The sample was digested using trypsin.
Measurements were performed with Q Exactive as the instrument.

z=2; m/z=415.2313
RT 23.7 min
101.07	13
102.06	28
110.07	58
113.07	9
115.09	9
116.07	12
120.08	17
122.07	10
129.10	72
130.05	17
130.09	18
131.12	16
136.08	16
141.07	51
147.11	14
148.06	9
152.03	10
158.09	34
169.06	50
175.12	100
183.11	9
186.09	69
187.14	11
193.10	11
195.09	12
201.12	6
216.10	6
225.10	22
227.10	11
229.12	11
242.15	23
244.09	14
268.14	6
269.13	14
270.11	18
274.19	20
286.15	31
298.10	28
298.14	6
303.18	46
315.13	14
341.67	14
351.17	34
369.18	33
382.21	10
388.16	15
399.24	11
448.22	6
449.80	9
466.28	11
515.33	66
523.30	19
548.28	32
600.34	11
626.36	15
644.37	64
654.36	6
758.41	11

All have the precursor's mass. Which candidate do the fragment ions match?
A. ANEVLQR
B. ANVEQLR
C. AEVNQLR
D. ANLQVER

Pick A, ANEVLQR.

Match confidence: 0.99
Fragment assignments: {"y1+": 175.12, "y2+": 303.18, "y4+": 515.33, "y5+": 644.37, "y6+": 758.41, "b2+": 186.09, "b3+": 315.13, "y2-NH3+": 286.15, "y3-NH3+": 399.24, "y5-H2O+": 626.36, "b2-NH3+": 169.06, "b3-NH3+": 298.10, "a2+": 158.09, "int. EV-CO": 201.12, "int. NE-CO": 216.10, "int. EV": 229.12, "int. LQ": 242.15, "int. NE": 244.09, "immonium Q": 101.07, "immonium E": 102.06}